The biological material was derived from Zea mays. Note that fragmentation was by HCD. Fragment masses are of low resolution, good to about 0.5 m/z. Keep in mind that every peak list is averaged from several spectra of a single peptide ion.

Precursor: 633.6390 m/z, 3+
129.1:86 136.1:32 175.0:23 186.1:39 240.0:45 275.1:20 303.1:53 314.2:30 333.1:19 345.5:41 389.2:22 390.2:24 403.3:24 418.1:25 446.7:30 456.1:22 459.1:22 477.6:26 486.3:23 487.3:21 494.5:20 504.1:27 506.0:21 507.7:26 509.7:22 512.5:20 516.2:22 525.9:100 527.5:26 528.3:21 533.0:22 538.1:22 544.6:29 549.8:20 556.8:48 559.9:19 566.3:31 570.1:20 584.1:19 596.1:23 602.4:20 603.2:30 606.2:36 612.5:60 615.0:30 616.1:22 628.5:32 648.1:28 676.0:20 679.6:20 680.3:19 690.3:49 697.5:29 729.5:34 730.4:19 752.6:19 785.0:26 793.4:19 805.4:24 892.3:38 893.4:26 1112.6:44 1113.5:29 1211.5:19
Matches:
1. GKQQVM[Oxidation]VGYSDSGKDAGR (confidence 99%)
Modifications: oxidation on M6; Elemental formula: C77H127N25O29S; Matched intensity: 36%; Protein match: Phosphoenolpyruvate carboxylase 1 (PEP1, P04711)
Annotation: immonium Y = 136.1, y1 = 175.0, b2 = 186.1, y3 = 303.1, b3 = 314.2, y8++ = 403.3, y4 = 418.1, y9++ = 446.7, y11++ = 556.8, y6 = 603.2, y12++ = 606.2, y13++ = 679.6, y7 = 690.3, y14++ = 729.5, y15++ = 793.4, y8 = 805.4, y9 = 892.3, y9 iso1 = 893.4, y11 = 1112.6, y11 iso1 = 1113.5, y12 = 1211.5